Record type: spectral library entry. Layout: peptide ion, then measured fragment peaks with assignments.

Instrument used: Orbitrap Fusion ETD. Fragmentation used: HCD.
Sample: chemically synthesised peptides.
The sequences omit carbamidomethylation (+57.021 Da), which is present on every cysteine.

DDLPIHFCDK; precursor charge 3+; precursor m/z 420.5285
104.053 <2>
110.071 <30> [immonium H]
120.072 <3>
120.081 <52> [immonium F]
129.102 <18> [y1-H2O]
130.086 <13> [y1-NH3]
136.076 <3>
143.045 <3>
147.113 <16> [y1]
147.409 <2>
149.010 <1>
157.134 <2>
159.077 <4>
165.101 <1>
166.061 <3>
167.045 <2>
173.127 <1>
175.119 <6>
177.102 <6>
178.207 <2>
183.112 <2>
183.149 <74> [int LP-CO]
185.055 <65>
189.343 <1>
191.118 <9>
201.123 <22>
203.066 <33> [a2]
205.097 <3>
211.144 <22> [int LP]
218.471 <1>
219.113 <2>
223.155 <5> [int IH-CO]
226.118 <2>
231.061 <28> [b2]
233.164 <2>
234.122 <2>
235.106 <12>
238.119 <4>
239.101 <11>
244.129 <2> [y2-H2O]
246.128 <2>
251.150 <14> [int IH]
257.139 <3> [int HF-CO]
261.156 <3>
262.138 <14> [y2]
263.103 <6>
279.145 <8>
281.114 <8>
285.134 <9> [int HF]
288.203 <5>
298.139 <3>
306.150 <6> [y7 3+]
309.109 <3>
320.124 <2>
332.900 <1>
336.145 <3>
348.200 <13> [int PIH]
353.652 <67> [y5 2+]
398.218 <2> [int IHF]
404.158 <2> [y3-H2O]
409.184 <2>
410.195 <19> [y6 2+]
415.184 <17>
422.169 <34> [y3]
426.205 <5>
435.198 <2>
443.712 <11>
445.164 <2> [int HFC]
449.712 <8> [y7-H2O 2+]
458.720 <100> [y7 2+]
475.290 <3>
482.744 <2>
489.270 <3>
495.273 <3> [int PIHF]
515.261 <16> [y8 2+]
522.313 <9>
552.281 <3>
560.190 <15> [int HFCD]
564.284 <2>
569.238 <56> [y4]
572.774 <2> [y9 2+]
577.350 <2>
578.202 <7>
622.361 <10>
623.315 <2>
627.315 <2>
629.374 <3>
636.337 <8>
673.281 <2>
688.289 <7> [y5-H2O]
693.357 <16>
706.296 <97> [y5]
749.357 <7>
770.329 <10> [int PIHFCD]
771.320 <3> [int PIHFCD isotope]
819.381 <29> [y6]
843.205 <2>
883.413 <2>
916.429 <19> [y7]
1021.005 <2>
Confidence: 99%

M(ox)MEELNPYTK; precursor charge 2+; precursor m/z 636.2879
101.071 <4>
102.055 <6> [immonium E]
104.053 <9> [immonium M]
110.071 <22>
120.081 <78>
128.046 <4>
129.102 <50> [y1-H2O]
130.086 <22> [y1-NH3]
133.043 <4>
136.075 <30> [immonium Y]
139.087 <6>
147.113 <39> [y1]
147.419 <6>
147.464 <5>
159.091 <5>
166.062 <5>
171.148 <5>
175.119 <27>
178.211 <24>
178.229 <8>
179.748 <5>
187.090 <6>
187.144 <5>
198.058 <22>
200.138 <5>
201.123 <5>
203.085 <60>
203.300 <4>
215.084 <7> [b2-CH4SO]
218.149 <7>
219.149 <100>
227.174 <6>
233.128 <10>
240.137 <5>
243.134 <18>
247.144 <22>
248.160 <26> [y2]
261.123 <7>
270.108 <6>
277.085 <5>
279.083 <30> [b2]
289.185 <8>
299.068 <6>
301.129 <38>
330.164 <5>
343.538 <5>
362.172 <5> [int PYT]
362.276 <6>
408.127 <10> [b3]
459.291 <10>
490.265 <6> [y4-H2O]
501.261 <20>
505.207 <5>
508.277 <92> [y4]
536.848 <6>
537.170 <9> [b4]
554.753 <7>
560.751 <6>
567.762 <30>
571.283 <6>
572.366 <6>
573.253 <6>
574.319 <8>
595.782 <7>
604.289 <44> [precursor-CH4SO 2+]
604.801 <10> [precursor-CH4SO 2+ isotope]
618.298 <20>
622.318 <26> [y5]
626.794 <10>
627.288 <19> [precursor-H2O 2+]
654.406 <6>
686.478 <6>
693.354 <6>
735.404 <25> [y6]
737.380 <8>
752.372 <6>
764.290 <9> [b6]
846.405 <6>
864.450 <44> [y7]
866.418 <18>
971.432 <27>
975.479 <20> [y8-H2O]
993.480 <58> [y8]
994.500 <18> [y8 isotope]
1006.491 <8>
1024.499 <73>
1124.533 <9> [y9]
1134.491 <8>
Confidence: 90%
Next best: MM(ox)EELNPYTK [10%]

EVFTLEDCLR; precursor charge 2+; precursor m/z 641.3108
100.713 <2>
102.055 <2> [a1]
117.053 <2>
120.081 <50> [immonium F]
138.091 <1>
156.102 <2>
158.092 <1> [y1-NH3]
175.119 <10> [y1]
176.107 <5>
183.112 <17>
187.144 <7> [int TL-CO]
197.128 <2> [int TL-H2O]
201.123 <77> [a2]
211.107 <13> [b2-H2O]
215.138 <5> [int TL]
219.149 <2> [int VF-CO]
221.128 <19> [int FT-CO]
229.118 <36> [b2]
231.112 <12> [int FT-H2O]
243.134 <3> [int LE]
246.123 <1>
247.144 <1> [int VF]
249.123 <15> [int FT]
271.177 <1> [y2-NH3]
288.202 <4> [y2]
330.181 <4>
331.164 <1>
344.195 <5>
348.192 <1> [a3]
358.175 <10> [b3-H2O]
376.186 <7> [b3]
387.095 <1> [int EDC-H2O]
403.197 <4> [y6 2+]
405.107 <1> [int EDC]
413.216 <1>
415.201 <1>
425.239 <1>
431.220 <2>
441.212 <24>
443.256 <1>
444.714 <1> [y7-H2O 2+]
448.233 <23> [y3]
453.720 <2> [y7 2+]
459.222 <18> [b4-H2O]
473.238 <1>
477.234 <4> [b4]
491.250 <1> [int FTLE]
518.250 <11> [y8-H2O 2+]
526.303 <4>
527.250 <4> [y8 2+]
544.310 <1>
546.236 <1> [y4-NH3]
554.297 <4>
563.260 <38> [y4]
567.782 <2> [y9-H2O 2+]
572.307 <2> [b5-H2O]
623.300 <5>
674.290 <6> [y5-H2O]
675.281 <2> [y5-NH3]
692.301 <100> [y5]
787.375 <2> [y6-H2O]
788.363 <1> [y6-NH3]
805.386 <82> [y6]
862.407 <2>
888.421 <4> [y7-H2O]
906.433 <78> [y7]
916.419 <5>
1008.469 <1>
1009.477 <1>
1035.490 <6> [y8-H2O]
1053.501 <76> [y8]
Confidence: 99%